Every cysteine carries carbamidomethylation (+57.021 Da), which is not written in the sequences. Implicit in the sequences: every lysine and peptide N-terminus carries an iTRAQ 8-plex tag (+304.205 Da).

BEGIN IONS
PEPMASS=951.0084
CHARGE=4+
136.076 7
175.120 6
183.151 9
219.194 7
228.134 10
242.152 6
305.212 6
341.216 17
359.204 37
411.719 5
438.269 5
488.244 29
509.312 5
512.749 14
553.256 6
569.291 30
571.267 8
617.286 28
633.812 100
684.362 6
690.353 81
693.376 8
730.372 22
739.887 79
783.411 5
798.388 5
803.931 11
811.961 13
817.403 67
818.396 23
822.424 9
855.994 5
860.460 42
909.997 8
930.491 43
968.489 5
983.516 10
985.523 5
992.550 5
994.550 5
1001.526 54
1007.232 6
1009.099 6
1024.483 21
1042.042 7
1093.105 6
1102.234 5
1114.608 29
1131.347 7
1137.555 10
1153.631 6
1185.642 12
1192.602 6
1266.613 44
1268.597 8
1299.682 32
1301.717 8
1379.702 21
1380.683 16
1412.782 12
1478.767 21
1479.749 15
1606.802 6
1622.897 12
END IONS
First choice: AM[Oxidation]GIESDLELVQLVGSESPIINALALSLEEPSR
ID confidence: almost certain, 99%
Molecular formula: C158[13C]7H278N41[15N]O57S; Theoretical neutral mass: 3800.0072 Da; Explained intensity: 50%; Bond coverage: 20 of 32; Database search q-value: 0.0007; Measured neutral mass: 3800.004 Da
Interpreted peaks: y1 175.120, y3 359.204, y4 488.244, y5 617.286, y6 730.372, y7 817.403, y8 930.491, y9 1001.526, y10 1114.608, y11 1185.642, y12 1299.682, y13 1412.782, y15 1622.897, y15++ 811.961, b5 822.424, b7 1024.483, b8 1137.555, b9 1266.613, b10 1379.702, b11 1478.767, b12 1606.802, y9-H2O 983.516, y22-NH3++ 1153.631, int. VQ 228.134, int. LVQ 341.216, int. PIIN 438.269, tag ion 305.212

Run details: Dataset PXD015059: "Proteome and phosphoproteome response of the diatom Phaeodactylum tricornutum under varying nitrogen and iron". The sample was prepared from Phaeodactylum tricornutum. Experimental condition: material: cells. Proteolysis: trypsin. The spectra were recorded on LTQ Orbitrap Velos.